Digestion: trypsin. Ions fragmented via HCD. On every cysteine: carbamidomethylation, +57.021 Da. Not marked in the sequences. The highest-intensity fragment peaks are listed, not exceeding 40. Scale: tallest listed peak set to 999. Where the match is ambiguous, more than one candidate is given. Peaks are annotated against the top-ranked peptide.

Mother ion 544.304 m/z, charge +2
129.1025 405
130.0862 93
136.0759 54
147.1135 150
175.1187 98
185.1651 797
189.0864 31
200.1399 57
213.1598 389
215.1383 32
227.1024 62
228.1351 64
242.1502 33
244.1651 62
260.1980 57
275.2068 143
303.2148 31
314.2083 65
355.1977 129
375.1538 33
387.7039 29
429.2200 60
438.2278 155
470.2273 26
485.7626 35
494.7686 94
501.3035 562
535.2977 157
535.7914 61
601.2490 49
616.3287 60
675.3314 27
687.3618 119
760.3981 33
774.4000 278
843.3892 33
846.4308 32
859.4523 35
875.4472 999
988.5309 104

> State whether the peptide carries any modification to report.
No, none.

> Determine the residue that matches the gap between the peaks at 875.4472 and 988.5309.
Peak-to-peak difference 113.0837; matches leucine or isoleucine (L/I), residue mass 113.0841.

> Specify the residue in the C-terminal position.
Lysine (K)

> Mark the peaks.
147.1135 y1
275.2068 y2
501.3035 y4
616.3287 y5
687.3618 y6
774.4000 y7
387.7039 y7++
875.4472 y8
438.2278 y8++
988.5309 y9
494.7686 y9++
213.1598 b2
314.2083 b3
129.1025 y1-H2O
130.0862 y1-NH3
429.2200 y8-H2O++
485.7626 y9-H2O++
185.1651 a2
535.2977 precursor-H2O++
535.7914 precursor-NH3++
189.0864 int TS
215.1383 int LT
227.1024 int PE
355.1977 int PEK
375.1538 int TSAD
470.2273 int DPEK

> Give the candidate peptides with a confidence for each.
VLTSADPEKK
Estimated probability: 0.99

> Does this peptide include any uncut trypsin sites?
Cleavage did not occur after K9; the total is 1.

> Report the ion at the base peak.
Identity of m/z 875.4472: y8 - the last 8 residues (TSADPEKK), charge 1+.

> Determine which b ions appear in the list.
b2 and b3.

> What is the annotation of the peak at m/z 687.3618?
m/z 687.3618 is y6: the last 6 residues (ADPEKK), charge 1+.